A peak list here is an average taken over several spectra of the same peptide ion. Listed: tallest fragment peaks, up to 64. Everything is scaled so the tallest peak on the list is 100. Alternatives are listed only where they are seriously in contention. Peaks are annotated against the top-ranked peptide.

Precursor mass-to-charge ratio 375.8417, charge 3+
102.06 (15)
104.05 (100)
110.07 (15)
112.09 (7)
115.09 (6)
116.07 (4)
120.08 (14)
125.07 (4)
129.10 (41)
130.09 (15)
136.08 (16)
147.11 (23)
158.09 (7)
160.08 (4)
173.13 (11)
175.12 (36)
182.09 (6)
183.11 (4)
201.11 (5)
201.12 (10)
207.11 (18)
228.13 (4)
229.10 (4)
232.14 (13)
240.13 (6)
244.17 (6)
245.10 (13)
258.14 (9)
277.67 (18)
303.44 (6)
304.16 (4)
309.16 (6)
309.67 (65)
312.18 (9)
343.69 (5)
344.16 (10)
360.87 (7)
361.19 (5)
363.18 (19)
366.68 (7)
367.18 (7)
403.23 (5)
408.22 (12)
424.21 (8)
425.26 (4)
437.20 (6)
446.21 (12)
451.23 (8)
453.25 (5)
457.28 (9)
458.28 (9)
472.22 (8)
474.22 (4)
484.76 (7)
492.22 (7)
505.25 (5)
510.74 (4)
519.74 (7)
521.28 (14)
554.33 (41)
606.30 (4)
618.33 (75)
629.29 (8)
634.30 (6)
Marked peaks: 175.12 [y1]; 232.14 [y2]; 363.18 [y3]; 182.09 [y3++]; 492.22 [y4]; 446.21 [y7++]; 519.74 [y8++]; 505.25 [b4]; 634.30 [b5]; 158.09 [y1-NH3]; 474.22 [y4-H2O]; 437.20 [y7-H2O++]; 510.74 [y8-H2O++]; 207.11 [a2]; 606.30 [a5]; 102.06 [Imm-E]; 104.05 [Imm-M]; 112.09 [Imm-R-NH3]; 120.08 [Imm-F]
Suggested sequence: SFRNEEMGR
Match probability: 99%
Alternatives: nothing close
Modified residues: none
Molecular formula: C45H72N16O16S
Monoisotopic mass: 1124.5033 Da
Explained intensity: 34%
Bonds covered: 7 of 8
Protein's organism: Escherichia coli

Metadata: Biological source: Escherichia coli. Precursor fragmentation: HCD.